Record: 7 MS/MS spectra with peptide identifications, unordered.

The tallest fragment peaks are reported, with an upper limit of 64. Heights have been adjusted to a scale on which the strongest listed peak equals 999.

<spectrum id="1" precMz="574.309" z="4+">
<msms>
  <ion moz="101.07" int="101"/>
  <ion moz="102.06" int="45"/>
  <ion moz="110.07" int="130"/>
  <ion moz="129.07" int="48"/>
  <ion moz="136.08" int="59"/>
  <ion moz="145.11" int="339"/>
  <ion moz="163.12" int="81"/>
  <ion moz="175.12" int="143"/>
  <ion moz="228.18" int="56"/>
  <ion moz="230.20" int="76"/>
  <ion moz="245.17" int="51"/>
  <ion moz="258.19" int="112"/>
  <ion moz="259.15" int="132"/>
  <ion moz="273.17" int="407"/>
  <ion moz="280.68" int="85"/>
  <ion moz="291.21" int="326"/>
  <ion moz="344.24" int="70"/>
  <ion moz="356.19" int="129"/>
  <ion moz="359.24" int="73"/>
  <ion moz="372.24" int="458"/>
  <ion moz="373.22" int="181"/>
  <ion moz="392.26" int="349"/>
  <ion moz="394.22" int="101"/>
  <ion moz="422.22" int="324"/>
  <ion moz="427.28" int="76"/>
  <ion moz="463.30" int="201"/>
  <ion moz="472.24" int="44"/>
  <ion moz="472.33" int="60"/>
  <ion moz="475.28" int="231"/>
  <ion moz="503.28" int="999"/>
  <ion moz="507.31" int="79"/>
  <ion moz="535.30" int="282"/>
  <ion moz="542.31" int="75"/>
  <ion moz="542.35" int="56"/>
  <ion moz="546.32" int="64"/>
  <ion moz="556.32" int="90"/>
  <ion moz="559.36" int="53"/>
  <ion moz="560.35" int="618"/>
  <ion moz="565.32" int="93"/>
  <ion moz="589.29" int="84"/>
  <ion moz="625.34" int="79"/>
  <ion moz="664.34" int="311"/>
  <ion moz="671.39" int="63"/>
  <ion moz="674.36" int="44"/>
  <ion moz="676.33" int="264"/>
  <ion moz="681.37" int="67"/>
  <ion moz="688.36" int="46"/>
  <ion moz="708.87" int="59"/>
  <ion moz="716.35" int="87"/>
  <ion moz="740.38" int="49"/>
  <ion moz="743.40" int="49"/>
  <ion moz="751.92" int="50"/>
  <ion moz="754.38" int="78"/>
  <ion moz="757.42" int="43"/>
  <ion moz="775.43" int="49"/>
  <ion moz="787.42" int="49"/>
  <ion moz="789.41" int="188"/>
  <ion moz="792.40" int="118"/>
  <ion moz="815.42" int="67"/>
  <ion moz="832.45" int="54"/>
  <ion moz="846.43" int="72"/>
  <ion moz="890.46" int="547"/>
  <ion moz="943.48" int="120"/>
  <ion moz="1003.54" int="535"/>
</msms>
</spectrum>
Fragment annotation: y1 +K(+144.10) (291.21) | y2 +T (392.26) | y3 +A (463.30) | y4 +P (560.35) | y4^2 (280.68) | y11^2 (751.92) | b1 +(+144.10)-N (259.15) | b2 +Y (422.22) | b3 +L (535.30) | b4 +E (664.34) | b5 +Q (792.40) | b9^2 (674.36) | b10^2 +C(+57.02) (754.38) | y4-H2O (542.35) | y5-NH3 (671.39) | y11-NH3^2 (743.40) | b14-NH3^2 (943.48) | a2 (394.22) | a3 (507.31) | int(PGK(+144.10)) (427.28) | int(PGK(+144.10)E) (556.32) | int(PGK(+144.10)EC(+57.02)) (716.35) | int(PGK(+144.10)EC(+57.02)V) (815.42) | immonium Q (101.07) | immonium E (102.06) | immonium Y (136.08) | intact tag (145.11)
Match: (+144.10)-NYLEQPGK(+144.10)EC(+57.02)VQPATK(+144.10) (prob. 0.99)
PTMs: an iTRAQ 4-plex tag on the N-terminus, an iTRAQ 4-plex tag on K8, carbamidomethylation on C10 and an iTRAQ 4-plex tag on K16 | Explained intensity: 42%

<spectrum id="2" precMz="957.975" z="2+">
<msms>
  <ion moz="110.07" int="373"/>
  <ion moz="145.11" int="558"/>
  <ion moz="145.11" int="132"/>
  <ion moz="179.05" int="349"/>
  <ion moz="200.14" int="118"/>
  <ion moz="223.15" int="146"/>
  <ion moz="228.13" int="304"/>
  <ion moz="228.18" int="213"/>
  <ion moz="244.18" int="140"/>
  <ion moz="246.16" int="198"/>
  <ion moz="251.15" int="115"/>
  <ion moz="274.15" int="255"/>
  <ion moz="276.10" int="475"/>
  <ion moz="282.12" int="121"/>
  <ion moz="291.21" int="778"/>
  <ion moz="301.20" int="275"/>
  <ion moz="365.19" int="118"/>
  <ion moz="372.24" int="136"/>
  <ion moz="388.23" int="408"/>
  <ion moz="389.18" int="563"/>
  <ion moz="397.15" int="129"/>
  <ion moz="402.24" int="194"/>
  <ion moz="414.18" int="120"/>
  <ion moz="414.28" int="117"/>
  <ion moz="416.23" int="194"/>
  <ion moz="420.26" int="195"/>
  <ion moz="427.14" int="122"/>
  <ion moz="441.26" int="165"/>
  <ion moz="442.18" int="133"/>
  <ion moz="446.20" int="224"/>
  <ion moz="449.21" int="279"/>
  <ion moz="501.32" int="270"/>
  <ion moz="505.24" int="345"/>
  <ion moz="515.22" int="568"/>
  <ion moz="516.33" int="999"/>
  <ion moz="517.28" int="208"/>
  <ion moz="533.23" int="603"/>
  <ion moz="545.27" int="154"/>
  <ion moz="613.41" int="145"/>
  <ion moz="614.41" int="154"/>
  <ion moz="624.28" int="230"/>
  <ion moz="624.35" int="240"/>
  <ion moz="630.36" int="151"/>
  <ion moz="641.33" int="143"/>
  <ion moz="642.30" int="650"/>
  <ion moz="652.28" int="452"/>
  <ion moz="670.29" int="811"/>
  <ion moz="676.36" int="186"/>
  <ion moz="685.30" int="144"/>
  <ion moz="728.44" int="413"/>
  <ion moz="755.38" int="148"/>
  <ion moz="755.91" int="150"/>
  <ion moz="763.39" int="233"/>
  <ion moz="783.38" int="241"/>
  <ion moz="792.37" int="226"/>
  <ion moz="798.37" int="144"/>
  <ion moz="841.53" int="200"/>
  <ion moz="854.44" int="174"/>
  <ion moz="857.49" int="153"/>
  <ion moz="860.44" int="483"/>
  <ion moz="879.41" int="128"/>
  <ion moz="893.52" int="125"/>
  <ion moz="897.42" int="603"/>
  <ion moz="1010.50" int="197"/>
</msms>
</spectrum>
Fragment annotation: y1 +C(+57.02) (179.05) | y2 +P (276.10) | y5 +K(+144.10)DE (792.37) | b1 +(+144.10)-E (274.15) | b2 +D (389.18) | b3 +G (446.20) | b4 +S (533.23) | b5 +H (670.29) | b6 +I (783.38) | b7 +N (897.42) | b7^2 (449.21) | b8 +I (1010.50) | b11^2 +IK(+144.10)D (755.91) | y12-NH3^2 (755.38) | b4-H2O (515.22) | b5-H2O (652.28) | b7-H2O (879.41) | b13-NH3^2 (860.44) | a1 (246.16) | a4 (505.24) | a5 (642.30) | int(IN-CO) (200.14) | int(HI-CO) (223.15) | int(IN) (228.13) | int(HI) (251.15) | int(GSH) (282.12) | int(HIN) (365.19) | int(K(+144.10)D) (388.23) | int(DGSH) (397.15) | int(IK(+144.10)D) (501.32) | int(K(+144.10)DE) (517.28) | int(NIIK(+144.10)) (613.41) | int(IK(+144.10)DE) (630.36) | immonium H (110.07) | intact tag (145.11)
Match: (+144.10)-EDGSHINIIK(+144.10)DEPC(+57.02) (prob. 0.99)
PTMs: an iTRAQ 4-plex tag on the N-terminus, an iTRAQ 4-plex tag on K10 and carbamidomethylation on C14 | Explained intensity: 63%

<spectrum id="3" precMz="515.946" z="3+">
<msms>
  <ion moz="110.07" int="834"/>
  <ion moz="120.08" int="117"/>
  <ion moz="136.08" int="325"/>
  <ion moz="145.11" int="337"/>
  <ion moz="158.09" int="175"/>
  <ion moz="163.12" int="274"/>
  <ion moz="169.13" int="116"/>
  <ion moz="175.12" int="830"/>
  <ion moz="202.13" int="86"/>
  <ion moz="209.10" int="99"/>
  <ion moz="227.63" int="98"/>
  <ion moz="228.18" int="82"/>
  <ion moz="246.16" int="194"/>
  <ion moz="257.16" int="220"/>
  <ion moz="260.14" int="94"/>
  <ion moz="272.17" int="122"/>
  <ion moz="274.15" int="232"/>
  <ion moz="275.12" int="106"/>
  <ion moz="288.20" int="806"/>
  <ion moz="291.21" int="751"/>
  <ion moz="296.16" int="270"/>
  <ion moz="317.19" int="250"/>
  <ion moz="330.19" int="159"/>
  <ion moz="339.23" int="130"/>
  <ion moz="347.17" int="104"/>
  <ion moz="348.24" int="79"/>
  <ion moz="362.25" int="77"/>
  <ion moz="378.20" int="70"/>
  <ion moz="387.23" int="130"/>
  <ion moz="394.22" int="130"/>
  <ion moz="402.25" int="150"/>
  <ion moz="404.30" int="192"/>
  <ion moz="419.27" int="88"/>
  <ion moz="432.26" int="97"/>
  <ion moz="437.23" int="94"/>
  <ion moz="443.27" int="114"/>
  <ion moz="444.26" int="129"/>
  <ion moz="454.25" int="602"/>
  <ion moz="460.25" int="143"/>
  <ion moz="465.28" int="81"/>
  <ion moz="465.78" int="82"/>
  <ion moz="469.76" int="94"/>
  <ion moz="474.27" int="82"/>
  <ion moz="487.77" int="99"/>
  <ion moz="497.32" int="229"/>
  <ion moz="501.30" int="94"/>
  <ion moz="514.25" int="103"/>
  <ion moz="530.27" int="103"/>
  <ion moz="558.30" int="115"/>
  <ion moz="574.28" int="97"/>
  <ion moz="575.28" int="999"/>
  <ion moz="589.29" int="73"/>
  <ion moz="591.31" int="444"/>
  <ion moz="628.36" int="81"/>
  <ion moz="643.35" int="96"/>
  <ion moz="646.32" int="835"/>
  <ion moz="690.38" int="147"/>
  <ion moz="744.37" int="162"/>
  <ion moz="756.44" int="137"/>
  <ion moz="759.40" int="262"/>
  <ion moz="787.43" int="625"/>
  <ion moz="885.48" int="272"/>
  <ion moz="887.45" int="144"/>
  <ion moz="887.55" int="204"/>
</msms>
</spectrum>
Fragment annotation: y1 +R (175.12) | y2 +A (246.16) | y3 +A (317.19) | y4 +H (454.25) | y4^2 (227.63) | y5 +H (591.31) | y5^2 (296.16) | y6 +V (690.38) | y7 +P (787.43) | y7^2 (394.22) | b1 +(+144.10)-D (260.14) | b2 +S (347.17) | b3 +L (460.25) | b4 +D (575.28) | b5 +A (646.32) | b6 +L (759.40) | y1-NH3 (158.09) | y4-NH3 (437.23) | y5-NH3 (574.28) | a3 (432.26) | int(HA) (209.10) | int(HH) (275.12) | immonium H (110.07) | intact tag (145.11)
Match: (+144.10)-DSLDALPVHHAAR (prob. 0.99)
PTMs: an iTRAQ 4-plex tag on the N-terminus | Explained intensity: 54%

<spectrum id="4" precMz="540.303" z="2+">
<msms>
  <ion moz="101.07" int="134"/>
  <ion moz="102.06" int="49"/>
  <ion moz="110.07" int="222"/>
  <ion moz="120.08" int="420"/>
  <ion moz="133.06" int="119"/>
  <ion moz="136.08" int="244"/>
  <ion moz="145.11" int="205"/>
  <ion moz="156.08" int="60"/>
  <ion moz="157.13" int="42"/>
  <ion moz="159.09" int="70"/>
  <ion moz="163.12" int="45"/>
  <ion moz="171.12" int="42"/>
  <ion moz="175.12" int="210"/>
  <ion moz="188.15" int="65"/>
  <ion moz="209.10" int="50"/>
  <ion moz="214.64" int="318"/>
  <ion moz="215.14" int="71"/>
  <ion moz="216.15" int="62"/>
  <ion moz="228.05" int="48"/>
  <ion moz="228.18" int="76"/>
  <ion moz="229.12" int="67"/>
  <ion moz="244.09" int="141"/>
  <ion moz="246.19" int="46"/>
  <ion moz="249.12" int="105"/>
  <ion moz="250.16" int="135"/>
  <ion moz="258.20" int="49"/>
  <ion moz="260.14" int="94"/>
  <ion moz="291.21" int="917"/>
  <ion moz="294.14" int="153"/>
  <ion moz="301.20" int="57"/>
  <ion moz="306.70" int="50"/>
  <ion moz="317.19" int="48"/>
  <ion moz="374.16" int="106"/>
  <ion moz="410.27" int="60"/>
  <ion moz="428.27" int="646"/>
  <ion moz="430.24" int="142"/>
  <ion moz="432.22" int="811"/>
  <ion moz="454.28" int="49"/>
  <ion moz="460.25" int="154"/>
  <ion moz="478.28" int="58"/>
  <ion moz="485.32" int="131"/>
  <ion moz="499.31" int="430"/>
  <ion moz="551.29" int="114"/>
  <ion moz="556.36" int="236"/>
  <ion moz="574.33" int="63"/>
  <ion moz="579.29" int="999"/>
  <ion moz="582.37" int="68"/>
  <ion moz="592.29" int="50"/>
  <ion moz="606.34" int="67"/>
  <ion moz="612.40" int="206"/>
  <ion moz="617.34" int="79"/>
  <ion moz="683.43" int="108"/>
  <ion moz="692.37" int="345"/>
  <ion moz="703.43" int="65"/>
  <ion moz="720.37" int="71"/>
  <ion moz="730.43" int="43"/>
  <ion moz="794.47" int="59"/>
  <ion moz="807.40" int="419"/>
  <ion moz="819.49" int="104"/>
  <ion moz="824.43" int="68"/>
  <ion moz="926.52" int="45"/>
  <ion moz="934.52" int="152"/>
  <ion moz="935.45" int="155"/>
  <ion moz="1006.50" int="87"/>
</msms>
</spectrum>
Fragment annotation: y1 +K(+144.10) (291.21) | b1 +(+144.10)-L (258.20) | b4 +VME (617.34) | immonium E (102.06) | intact tag (145.11)
Match: (+144.10)-LVMEDGK(+144.10) (prob. 0.85)
PTMs: an iTRAQ 4-plex tag on the N-terminus and an iTRAQ 4-plex tag on K7 | Explained intensity: 12%

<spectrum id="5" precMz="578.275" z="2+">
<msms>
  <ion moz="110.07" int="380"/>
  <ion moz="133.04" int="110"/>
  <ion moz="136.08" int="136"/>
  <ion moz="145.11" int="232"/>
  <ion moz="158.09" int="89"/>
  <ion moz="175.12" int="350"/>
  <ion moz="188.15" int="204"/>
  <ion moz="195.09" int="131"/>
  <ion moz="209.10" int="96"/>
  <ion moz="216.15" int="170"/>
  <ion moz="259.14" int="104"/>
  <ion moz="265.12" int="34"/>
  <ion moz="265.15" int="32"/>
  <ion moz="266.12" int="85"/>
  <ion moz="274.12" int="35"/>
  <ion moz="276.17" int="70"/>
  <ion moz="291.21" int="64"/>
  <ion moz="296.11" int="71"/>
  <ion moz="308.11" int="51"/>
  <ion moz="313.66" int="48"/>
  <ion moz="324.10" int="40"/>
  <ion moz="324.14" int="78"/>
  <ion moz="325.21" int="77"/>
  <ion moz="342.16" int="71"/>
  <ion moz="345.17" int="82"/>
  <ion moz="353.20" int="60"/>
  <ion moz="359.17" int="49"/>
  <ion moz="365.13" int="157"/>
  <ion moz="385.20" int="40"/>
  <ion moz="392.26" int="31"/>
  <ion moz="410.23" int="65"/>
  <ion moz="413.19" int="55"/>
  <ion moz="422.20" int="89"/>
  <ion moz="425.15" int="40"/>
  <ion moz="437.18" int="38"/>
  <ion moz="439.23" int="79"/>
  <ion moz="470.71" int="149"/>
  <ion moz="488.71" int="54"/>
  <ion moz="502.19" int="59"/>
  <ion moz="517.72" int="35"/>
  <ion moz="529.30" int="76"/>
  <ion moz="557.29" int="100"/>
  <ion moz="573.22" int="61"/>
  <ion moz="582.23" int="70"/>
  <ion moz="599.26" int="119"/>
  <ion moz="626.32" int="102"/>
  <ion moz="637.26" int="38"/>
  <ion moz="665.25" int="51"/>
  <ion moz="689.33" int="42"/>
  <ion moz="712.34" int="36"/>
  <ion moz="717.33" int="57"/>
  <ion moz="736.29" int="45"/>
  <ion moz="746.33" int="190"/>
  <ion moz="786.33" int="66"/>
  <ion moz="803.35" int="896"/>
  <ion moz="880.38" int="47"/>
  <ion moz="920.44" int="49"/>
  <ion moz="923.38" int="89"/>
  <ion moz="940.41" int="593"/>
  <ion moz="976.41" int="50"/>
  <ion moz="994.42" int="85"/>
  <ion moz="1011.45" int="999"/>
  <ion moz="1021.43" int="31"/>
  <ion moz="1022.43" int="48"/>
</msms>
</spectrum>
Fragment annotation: y1 +R (175.12) | y2 +T (276.17) | y3 +Y (439.23) | y4 +C(+57.02) (599.26) | y5 +F (746.33) | y6 +G (803.35) | y7 +H (940.41) | y7^2 (470.71) | b1 +(+144.10)-A (216.15) | b2 +H (353.20) | b3 +G (410.23) | b4 +F (557.29) | b5 +C(+57.02) (717.33) | b5^2 (359.17) | b6 +Y (880.38) | y1-NH3 (158.09) | y2-NH3 (259.14) | y3-NH3 (422.20) | y4-NH3 (582.23) | y6-NH3 (786.33) | y7-NH3 (923.38) | a1 (188.15) | a2 (325.21) | a4 (529.30) | a5 (689.33) | int(HG) (195.09) | int(YT) (265.12) | int(C(+57.02)Y-CO) (296.11) | int(FC(+57.02)) (308.11) | int(C(+57.02)Y) (324.10) | int(HGF) (342.16) | int(GFC(+57.02)) (365.13) | int(C(+57.02)YT) (425.15) | int(HGFC(+57.02)) (502.19) | immonium H (110.07) | immonium C(cam) (133.04) | immonium Y (136.08) | intact tag (145.11)
Match: (+144.10)-AHGFC(+57.02)YTR (prob. 0.99)
PTMs: an iTRAQ 4-plex tag on the N-terminus and carbamidomethylation on C5 | Explained intensity: 70%

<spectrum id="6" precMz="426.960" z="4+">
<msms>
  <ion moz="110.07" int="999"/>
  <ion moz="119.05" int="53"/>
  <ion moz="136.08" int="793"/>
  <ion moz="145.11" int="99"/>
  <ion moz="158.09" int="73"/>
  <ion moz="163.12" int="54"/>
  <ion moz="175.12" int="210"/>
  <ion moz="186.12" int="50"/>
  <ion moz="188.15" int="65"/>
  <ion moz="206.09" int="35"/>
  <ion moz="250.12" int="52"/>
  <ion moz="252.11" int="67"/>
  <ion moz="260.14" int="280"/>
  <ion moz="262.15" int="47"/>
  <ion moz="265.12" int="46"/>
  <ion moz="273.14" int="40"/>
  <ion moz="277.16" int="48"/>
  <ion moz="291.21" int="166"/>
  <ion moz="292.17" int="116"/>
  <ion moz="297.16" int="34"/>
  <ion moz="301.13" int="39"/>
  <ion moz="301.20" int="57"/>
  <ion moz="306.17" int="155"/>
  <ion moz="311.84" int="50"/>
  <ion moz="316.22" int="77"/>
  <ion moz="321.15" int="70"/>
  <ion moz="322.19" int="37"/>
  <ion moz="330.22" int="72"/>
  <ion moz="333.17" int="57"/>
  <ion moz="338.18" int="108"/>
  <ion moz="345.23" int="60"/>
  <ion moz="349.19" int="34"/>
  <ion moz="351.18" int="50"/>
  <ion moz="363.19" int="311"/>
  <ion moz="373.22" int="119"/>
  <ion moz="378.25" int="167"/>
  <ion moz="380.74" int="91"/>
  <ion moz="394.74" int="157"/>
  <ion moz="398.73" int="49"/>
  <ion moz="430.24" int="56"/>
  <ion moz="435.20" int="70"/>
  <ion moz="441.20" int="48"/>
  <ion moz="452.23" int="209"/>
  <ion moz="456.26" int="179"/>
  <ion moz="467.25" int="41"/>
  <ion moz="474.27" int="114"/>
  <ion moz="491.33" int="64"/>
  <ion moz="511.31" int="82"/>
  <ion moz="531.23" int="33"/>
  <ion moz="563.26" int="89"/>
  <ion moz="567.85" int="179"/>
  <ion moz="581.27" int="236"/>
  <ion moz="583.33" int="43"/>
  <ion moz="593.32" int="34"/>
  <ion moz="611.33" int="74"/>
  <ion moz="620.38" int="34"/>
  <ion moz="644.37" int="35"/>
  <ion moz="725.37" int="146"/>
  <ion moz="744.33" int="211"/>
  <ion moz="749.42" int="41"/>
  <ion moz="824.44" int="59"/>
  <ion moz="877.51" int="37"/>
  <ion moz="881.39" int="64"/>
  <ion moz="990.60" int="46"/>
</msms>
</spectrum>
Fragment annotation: y1 +R (175.12) | y2 +Y (338.18) | y3 +N (452.23) | y4 +E (581.27) | y5 +Y (744.33) | y6 +H (881.39) | y6^2 (441.20) | b1 +(+144.10)-D (260.14) | b2 +I (373.22) | b3 +T (474.27) | b4 +H (611.33) | b4^2 (306.17) | b5 +N (725.37) | b5^2 (363.19) | b6 +V (824.44) | y1-NH3 (158.09) | y2-NH3 (321.15) | y3-NH3 (435.20) | y4-H2O (563.26) | b3-H2O (456.26) | b4-H2O (593.32) | b4-H2O^2 (297.16) | a2 (345.23) | a4 (583.33) | int(HN) (252.11) | int(HY-CO) (273.14) | int(HY) (301.13) | int(HNV) (351.18) | immonium H (110.07) | immonium Y (136.08) | intact tag (145.11)
Match: (+144.10)-DITHNVHYENYR (prob. 0.99)
PTMs: an iTRAQ 4-plex tag on the N-terminus | Explained intensity: 70%

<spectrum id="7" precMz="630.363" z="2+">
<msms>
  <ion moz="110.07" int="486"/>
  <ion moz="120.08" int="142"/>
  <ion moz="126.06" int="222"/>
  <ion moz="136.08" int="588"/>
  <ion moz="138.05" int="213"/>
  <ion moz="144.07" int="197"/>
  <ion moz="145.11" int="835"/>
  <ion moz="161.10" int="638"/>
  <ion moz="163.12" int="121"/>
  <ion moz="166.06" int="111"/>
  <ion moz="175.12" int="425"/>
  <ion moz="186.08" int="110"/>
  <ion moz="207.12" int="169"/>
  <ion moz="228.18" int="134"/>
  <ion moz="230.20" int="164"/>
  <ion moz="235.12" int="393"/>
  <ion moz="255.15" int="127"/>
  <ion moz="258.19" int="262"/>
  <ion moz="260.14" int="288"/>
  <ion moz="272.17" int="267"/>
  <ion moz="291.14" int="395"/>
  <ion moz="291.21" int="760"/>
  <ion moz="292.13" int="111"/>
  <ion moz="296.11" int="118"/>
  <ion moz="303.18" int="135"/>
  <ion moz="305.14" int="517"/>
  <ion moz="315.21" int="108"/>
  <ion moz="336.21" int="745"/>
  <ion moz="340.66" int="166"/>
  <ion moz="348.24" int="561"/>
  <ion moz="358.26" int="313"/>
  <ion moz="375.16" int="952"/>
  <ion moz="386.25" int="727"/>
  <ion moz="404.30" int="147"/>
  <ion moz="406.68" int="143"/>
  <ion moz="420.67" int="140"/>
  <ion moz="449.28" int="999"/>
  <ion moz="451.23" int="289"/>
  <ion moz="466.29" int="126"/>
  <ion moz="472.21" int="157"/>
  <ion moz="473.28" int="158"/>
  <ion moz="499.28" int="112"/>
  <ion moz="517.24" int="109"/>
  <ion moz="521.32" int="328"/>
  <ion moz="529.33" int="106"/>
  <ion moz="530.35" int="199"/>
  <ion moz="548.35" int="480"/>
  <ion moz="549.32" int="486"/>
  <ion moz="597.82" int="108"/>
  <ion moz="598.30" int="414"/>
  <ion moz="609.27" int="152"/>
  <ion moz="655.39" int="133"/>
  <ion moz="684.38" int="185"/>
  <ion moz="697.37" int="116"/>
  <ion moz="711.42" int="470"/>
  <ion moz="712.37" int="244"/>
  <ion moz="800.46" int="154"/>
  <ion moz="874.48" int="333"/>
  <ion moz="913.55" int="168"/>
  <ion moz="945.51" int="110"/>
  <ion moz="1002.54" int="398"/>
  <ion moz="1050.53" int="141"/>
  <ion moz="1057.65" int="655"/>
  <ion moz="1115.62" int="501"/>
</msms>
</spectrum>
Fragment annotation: y1 +K(+144.10) (291.21) | y2 +G (348.24) | y3 +T (449.28) | y4 +V (548.35) | y5 +Y (711.42) | y6 +Y (874.48) | y7 +A (945.51) | y8 +G (1002.54) | b1 +(+144.10)-L (258.19) | b2 +G (315.21) | b3 +A (386.25) | b4 +Y (549.32) | b5 +Y (712.37) | a1 (230.20) | a3 (358.26) | a4 (521.32) | a5 (684.38) | int(GAY) (292.13) | immonium Y (136.08) | intact tag (145.11)
Match: (+144.10)-LGAYYVTGK(+144.10) (prob. 0.99)
PTMs: an iTRAQ 4-plex tag on the N-terminus and an iTRAQ 4-plex tag on K9 | Explained intensity: 43%

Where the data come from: organism=Mus musculus. The sample: material: sperm; itraq mix: Cmtm4 knockout and wild type. Proteins were proteolysed with trypsin. What were the spectra measured on? Q Exactive.